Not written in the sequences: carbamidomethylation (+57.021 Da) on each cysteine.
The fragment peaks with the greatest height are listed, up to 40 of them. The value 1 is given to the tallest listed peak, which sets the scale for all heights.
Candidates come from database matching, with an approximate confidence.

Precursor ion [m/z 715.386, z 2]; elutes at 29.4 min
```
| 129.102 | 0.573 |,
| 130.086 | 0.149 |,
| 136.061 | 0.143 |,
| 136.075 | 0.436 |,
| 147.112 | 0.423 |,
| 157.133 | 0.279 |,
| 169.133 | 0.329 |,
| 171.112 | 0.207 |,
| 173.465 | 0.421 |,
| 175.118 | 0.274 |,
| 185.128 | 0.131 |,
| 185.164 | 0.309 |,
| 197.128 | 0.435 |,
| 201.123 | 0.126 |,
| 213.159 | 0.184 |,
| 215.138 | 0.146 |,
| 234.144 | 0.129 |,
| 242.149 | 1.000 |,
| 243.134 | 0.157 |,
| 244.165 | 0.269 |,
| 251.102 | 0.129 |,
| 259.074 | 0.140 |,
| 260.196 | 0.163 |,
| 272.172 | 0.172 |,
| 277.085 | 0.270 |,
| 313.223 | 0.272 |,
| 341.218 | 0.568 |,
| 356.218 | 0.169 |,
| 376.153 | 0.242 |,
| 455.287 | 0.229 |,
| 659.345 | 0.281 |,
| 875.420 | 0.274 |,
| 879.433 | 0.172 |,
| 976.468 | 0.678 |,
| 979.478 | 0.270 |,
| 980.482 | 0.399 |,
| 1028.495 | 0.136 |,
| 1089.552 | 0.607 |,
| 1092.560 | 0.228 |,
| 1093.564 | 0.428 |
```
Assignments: 175.118: y1 +R, 272.172: y2 +P, 659.345: y6, 875.420: y8 +TD, 976.468: y9 +T, 1089.552: y10 +I, 242.149: b3 +GAL, 341.218: b4 +V, 313.223: a4
Putative IDs: {"GALVITTDTANTPR": 0.99}
Intensity explained: 35%
Bonds covered: 7 of 13
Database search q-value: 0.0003
Neutral mass: 1428.757 Da

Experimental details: The enzyme used for digestion was trypsin. Spectra were recorded on Orbitrap Fusion using HCD fragmentation.